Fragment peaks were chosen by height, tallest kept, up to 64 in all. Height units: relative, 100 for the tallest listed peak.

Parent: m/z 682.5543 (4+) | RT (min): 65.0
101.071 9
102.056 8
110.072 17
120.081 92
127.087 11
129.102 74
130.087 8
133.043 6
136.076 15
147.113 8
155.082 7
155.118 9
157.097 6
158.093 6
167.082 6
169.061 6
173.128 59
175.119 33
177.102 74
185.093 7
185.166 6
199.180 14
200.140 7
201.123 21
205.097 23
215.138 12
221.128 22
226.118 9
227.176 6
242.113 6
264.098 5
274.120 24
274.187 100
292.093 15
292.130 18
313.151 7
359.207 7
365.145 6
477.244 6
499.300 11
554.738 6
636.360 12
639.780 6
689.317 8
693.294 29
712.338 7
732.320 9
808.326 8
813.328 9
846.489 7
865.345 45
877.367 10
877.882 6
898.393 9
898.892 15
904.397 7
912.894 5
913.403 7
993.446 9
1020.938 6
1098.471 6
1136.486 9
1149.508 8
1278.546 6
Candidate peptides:
#1 GFSIEGPSQAKIEC[+57.0215]DDKGDGSC[+57.0215]DVR, 99%
Elemental formula: C110H175N33O44S2 | Calculated mass: 2726.1912 Da | Precursor mass error: -1.1 ppm | Share of listed intensity explained: 63% | Protein: Filamin-C (FLNC, Q14315) | Position in protein: 605-629 | Organism: Homo sapiens
Peak annotations: 175.12 = y1, 274.19 = y2, 693.29 = y6, 808.33 = y7, 865.35 = y8, 993.45 = y9, 554.74 = y10^2+, 813.33 = y14^2+, 912.89 = y16^2+, 205.10 = b2, 292.13 = b3, 158.09 = y1-NH3, 274.12 = b3-H2O, 177.10 = a2, 127.09 = internal GP-CO, 155.08 = internal GP, 157.10 = internal PS-CO, 167.08 = internal PS-H2O, 173.13 = internal SI-CO, 185.09 = internal PS, 200.14 = internal AK, 201.12 = internal SI, 242.11 = internal GPS, 313.15 = internal PSQ, 101.07 = imm(Q), 102.06 = imm(E), 120.08 = imm(F), 133.04 = imm(C(cam)), 913.40 = y16^2+ M+1

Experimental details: The biological material was derived from Homo sapiens. Fragmentation by HCD.